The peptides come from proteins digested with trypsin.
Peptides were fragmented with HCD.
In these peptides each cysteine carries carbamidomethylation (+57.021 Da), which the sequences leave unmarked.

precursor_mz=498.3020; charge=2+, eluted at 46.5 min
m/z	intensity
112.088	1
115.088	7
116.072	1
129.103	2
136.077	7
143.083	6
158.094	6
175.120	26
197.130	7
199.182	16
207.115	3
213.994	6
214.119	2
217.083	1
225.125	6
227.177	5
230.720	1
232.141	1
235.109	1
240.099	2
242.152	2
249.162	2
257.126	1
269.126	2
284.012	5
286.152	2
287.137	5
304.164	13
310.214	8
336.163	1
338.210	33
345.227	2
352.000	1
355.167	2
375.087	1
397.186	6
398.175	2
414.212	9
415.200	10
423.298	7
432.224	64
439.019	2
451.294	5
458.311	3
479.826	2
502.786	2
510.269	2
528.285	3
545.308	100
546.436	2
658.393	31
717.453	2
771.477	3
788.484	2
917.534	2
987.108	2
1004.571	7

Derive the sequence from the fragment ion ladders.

The uncharged mass of the precursor at m/z 498.3020 (2+) is 994.589 Da.

From a start of water plus a proton (19.018), the y ions read from the C-terminal end:
y1 175.120: +156.102 = R
y2 304.164: +129.044 = E
y3 432.224: +128.060 = Q
y4 545.308: +113.084 = L/I
y5 658.393: +113.085 = L/I
y6 771.477: +113.084 = L/I
What is left from the last y ion to MH+: 224.12 = residues left unassigned

With a proton (1.007) as the starting point, the b ladder from the N-terminus reads:
b? 225.125: +224.118 = residues left unassigned
b? 338.210: +113.085 = L/I
b? 451.294: +113.084 = L/I

Combined: {224.118}LLLQER. These steps give only the mass of each gap. Leu and Ile weigh the same, so both are written L.

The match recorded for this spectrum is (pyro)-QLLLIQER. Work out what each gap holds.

Gap 224.118 -> (pyro)-QL (224.116)
Calculated mass 994.581 Da; observed 994.589 Da.

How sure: 0.99
Peak identities:
545.308 y4
432.224 y3
338.210 b3
658.393 y5
175.120 y1
199.182 int LL-CO
304.164 y2
415.200 y3-NH3
414.212 y3-H2O
310.214 a3
423.298 a4
197.130 a2
225.125 b2
158.094 y1-NH3
451.294 b4
287.137 y2-NH3
227.177 int LL
771.477 y6
207.115 b2-H2O
528.285 y4-NH3
242.152 int IQ
286.152 y2-H2O
112.088 immonium R-NH3